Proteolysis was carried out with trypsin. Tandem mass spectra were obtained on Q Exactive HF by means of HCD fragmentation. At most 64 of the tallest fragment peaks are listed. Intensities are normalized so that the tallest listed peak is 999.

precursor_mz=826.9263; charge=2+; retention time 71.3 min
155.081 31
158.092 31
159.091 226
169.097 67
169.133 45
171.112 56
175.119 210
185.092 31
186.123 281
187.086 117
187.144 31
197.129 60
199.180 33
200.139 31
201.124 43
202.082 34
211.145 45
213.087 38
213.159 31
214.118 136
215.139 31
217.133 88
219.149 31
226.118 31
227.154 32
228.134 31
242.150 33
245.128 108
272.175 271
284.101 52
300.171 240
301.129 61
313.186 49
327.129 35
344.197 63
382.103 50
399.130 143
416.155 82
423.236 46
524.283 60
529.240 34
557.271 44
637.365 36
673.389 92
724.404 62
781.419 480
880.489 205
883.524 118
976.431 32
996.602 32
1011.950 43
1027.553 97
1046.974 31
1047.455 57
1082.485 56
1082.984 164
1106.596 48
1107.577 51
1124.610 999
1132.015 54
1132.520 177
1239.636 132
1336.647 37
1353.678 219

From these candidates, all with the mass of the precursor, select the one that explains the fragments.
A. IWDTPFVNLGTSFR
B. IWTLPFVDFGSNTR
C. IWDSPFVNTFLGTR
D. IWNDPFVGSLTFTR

Choice D, IWNDPFVGSLTFTR.

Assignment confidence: firm, 99%
Peak assignments: 175.12 [y(1)] | 423.24 [y(3)] | 524.28 [y(4)] | 637.37 [y(5)] | 724.40 [y(6)] | 781.42 [y(7)] | 880.49 [y(8)] | 1027.55 [y(9)] | 1124.61 [y(10)] | 1239.64 [y(11)] | 1353.68 [y(12)] | 300.17 [b(2)] | 529.24 [b(4)] | 158.09 [y(1)-NH3] | 1106.60 [y(10)-H2O] | 1107.58 [y(10)-NH3] | 1336.65 [y(12)-NH3] | 272.18 [a(2)] | 185.09 [int DP-CO] | 187.14 [int LT-CO] | 197.13 [int LT-H2O] | 201.12 [int SL] | 213.09 [int DP] | 215.14 [int LT] | 217.13 [int PF-CO] | 245.13 [int PF] | 301.13 [int WN] | 327.13 [int NDP] | 344.20 [int PFV] | 416.16 [int WND] | 159.09 [immonium W]